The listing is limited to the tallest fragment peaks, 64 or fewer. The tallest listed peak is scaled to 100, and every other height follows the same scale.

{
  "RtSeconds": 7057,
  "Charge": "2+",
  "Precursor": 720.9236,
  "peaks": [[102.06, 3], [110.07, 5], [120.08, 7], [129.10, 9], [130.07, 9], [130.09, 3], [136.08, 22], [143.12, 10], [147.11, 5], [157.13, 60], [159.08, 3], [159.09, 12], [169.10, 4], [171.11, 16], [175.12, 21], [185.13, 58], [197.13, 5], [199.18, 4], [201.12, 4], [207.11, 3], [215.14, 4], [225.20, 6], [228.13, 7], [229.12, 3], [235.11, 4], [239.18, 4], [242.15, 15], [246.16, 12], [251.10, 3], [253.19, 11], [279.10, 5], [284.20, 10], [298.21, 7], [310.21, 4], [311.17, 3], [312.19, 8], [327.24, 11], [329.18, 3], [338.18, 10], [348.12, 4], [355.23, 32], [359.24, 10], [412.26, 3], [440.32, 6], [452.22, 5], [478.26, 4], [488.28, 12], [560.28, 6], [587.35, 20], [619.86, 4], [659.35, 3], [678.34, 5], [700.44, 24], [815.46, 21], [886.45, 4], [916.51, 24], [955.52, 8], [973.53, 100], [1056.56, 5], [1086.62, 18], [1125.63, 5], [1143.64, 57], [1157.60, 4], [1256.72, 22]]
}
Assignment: AILGLGTDIVEIAR, 0.99
Elemental formula: C64H113N17O20 | Mass error: -1.5 ppm | Share of listed intensity explained: 74% | Bonds covered: 12 of 13 | Neutral mass: 1439.833 Da | Order taken from the database: A1-I2
Marked peaks:
imm(E)	102.06
int. LG-CO	143.12
a2	157.13
int. GT	159.08
int. LG	171.11
y1	175.12
b2	185.13
int. DI-CO	201.12
int. GLG	228.13
int. DI	229.12
y2	246.16
int. ILG	284.20
b3	298.21
a4	327.24
int. GLGT	329.18
b4	355.23
y3	359.24
y9-H2O^2	478.26
y4	488.28
y5	587.35
y12-H2O^2	619.86
y6	700.44
y7	815.46
y8	916.51
y9-H2O	955.52
y9	973.53
y10	1086.62
y11-H2O	1125.63
y11	1143.64
y12	1256.72

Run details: The digest was prepared with trypsin. Acquired on Q Exactive HF with HCD.